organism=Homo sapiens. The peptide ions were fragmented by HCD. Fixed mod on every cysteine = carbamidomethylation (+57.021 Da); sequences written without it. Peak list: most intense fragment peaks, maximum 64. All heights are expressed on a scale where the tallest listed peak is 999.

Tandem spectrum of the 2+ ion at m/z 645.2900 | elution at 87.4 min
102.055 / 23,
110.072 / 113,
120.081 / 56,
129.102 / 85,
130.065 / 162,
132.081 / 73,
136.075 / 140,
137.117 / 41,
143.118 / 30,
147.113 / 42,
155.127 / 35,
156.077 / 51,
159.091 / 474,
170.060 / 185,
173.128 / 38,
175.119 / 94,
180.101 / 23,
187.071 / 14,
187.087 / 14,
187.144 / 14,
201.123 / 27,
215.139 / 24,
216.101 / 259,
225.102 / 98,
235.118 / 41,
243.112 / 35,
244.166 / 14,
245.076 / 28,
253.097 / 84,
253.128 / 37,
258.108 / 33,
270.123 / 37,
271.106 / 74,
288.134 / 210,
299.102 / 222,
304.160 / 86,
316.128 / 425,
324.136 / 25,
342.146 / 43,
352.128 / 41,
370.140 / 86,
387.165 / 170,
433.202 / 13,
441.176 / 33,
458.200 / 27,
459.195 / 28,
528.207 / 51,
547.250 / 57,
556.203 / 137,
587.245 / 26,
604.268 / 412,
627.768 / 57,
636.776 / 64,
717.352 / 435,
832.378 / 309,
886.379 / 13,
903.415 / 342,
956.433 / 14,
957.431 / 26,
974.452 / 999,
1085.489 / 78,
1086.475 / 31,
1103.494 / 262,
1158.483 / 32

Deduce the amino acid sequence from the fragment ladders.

With m/z 645.2900 and charge 2+, the precursor has a neutral mass of 1288.565 Da.

Take water plus a proton (19.018) as the start and read the y series from the C-terminus:
y1 175.119: +156.101 = R
y2 304.160: +129.041 = E
y3 433.202: +129.042 = E
y4 547.250: +114.048 = N
y5 604.268: +57.018 = G
y6 717.352: +113.084 = L/I
y7 832.378: +115.026 = D
y8 903.415: +71.037 = A
y9 974.452: +71.037 = A
y10 1103.494: +129.042 = E
What is left from the last y ion to MH+: 186.08 = W

b fragments, read from the N-terminus, starting with one proton (1.007):
b2 316.128: +315.121 = a gap that fits E + W (order open)
b3 387.165: +71.037 = A
b4 458.200: +71.035 = A

It matches WEAADLGNEER, which is 1288.568 Da by calculation. Caveat: nothing in these steps tells L from I.

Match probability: 99%
Ions assigned: immonium E 102.055 | immonium W 159.091 | y1 175.119 | internal AD 187.071 | internal AAD 258.108 | a2 288.134 | y2 304.160 | b2 316.128 | b3 387.165 | y3 433.202 | b4 458.200 | y4 547.250 | y5-NH3 587.245 | y5 604.268 | precursor-NH3²⁺ 636.776 | y6 717.352 | y7 832.378 | y8 903.415 | y9-H2O 956.433 | y9-NH3 957.431 | y9 974.452 | y10-H2O 1085.489 | y10-NH3 1086.475 | y10 1103.494